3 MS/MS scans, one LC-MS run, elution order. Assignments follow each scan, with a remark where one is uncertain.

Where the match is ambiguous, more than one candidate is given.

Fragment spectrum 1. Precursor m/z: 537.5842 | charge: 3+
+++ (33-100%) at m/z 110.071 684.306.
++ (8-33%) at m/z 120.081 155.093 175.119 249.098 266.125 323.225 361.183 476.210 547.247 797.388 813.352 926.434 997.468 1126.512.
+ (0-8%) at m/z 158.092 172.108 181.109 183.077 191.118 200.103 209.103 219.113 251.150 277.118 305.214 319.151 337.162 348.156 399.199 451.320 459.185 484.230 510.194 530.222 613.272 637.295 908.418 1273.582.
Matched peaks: none made
Best candidate: no peptide assigned

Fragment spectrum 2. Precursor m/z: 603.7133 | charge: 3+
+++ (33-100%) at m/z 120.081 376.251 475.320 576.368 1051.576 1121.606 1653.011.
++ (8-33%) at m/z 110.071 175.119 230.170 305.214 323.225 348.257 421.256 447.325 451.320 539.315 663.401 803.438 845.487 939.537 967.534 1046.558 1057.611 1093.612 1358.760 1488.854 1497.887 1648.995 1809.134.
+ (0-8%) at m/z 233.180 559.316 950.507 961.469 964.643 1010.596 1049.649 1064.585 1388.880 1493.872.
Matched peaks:
175.119  y1
421.256  y3
845.487  y7
964.643  b3
1388.880  b7
1809.134  parent
120.081  immonium F
305.214  intact tag
Best candidate: [TMTpro]-K[TMTpro]VQPLVDVFR (prob. 25%)

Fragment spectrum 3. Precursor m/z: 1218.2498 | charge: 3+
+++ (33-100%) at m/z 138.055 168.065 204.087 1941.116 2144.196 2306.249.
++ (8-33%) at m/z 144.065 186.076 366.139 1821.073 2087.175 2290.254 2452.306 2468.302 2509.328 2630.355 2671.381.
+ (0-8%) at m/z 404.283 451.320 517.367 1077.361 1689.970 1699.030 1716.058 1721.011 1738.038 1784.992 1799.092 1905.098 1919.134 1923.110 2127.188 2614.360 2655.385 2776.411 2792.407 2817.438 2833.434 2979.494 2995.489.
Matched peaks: none made
Best candidate: not identified

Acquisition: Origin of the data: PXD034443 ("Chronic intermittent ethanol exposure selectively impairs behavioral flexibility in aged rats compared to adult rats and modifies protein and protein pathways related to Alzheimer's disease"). The biological source of the sample is Rattus norvegicus. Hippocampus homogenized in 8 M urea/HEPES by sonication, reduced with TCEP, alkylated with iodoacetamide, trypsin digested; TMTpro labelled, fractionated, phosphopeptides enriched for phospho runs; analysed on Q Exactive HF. Recorded for this sample: material: hippocampus; time: young adult (8 weeks old at start); tmt mix: ethanol gavage and water gavage rats; fraction: 19. The protein sample was treated with trypsin for digestion. Instrument used: Q Exactive HF.